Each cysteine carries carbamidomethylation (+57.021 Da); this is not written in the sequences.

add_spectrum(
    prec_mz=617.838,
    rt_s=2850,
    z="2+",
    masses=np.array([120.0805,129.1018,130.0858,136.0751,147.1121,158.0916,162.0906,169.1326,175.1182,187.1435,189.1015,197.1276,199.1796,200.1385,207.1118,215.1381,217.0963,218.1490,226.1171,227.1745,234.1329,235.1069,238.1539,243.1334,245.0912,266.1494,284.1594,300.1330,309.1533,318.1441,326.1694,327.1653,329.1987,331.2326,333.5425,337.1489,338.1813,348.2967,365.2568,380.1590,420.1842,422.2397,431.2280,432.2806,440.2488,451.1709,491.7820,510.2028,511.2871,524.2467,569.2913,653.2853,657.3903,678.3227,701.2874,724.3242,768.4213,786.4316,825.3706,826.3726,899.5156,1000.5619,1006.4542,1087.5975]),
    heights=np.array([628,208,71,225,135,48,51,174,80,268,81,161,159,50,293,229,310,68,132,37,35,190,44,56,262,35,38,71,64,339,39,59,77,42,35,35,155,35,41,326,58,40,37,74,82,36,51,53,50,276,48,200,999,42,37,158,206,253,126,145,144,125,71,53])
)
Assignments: y1 +K = 147.1121; y2 +A = 218.1490; y3 +I = 331.2326; y4 +T = 432.2806; y6 +PQ = 657.3903; y6^2 = 329.1987; y7 +E = 786.4316; y8 +I = 899.5156; y9 +T = 1000.5619; y10 +S = 1087.5975; b2 +FS = 235.1069; y1-H2O = 129.1018; y1-NH3 = 130.0858; y2-H2O = 200.1385; y7-H2O = 768.4213; y9-H2O^2 = 491.7820; b2-H2O = 217.0963; b3-H2O = 318.1441; b4-H2O = 431.2280; a2 = 207.1118; int(TI-CO) = 187.1435; int(TI-H2O) = 197.1276; int(TI) = 215.1381; int(PQ) = 226.1171; int(IE) = 243.1334; int(PQT-H2O) = 309.1533; int(PQT) = 327.1653; int(PQTI) = 440.2488; int(PQTIA) = 511.2871; F immonium = 120.0805
Plausible peptides: {"FSTIEPQTIAK": "99%"}
Molecular formula: C56H91N13O18
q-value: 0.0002
Protein match: Vacuolar cation-chloride cotransporter 1 (VHC1, P38329)
Location: 869-879
Species: Saccharomyces cerevisiae
Neutral mass: 1233.661 Da
Order not fixed by the main ion series: P6-Q7

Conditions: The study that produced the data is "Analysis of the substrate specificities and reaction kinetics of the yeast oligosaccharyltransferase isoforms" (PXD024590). Sampled organism(s): Saccharomyces cerevisiae. Experimental condition: strain: BY4742 derivative; material: purified oligosaccharyltransferase complex; genotype: OST3 complex only (ost6 deletion, OST3 overexpression, OST4-1D4 tag); extract: tryptic peptides, EndoH deglycosylated. Digestion of the proteins employed trypsin. Acquisition details: instrument Q Exactive, fragmentation HCD.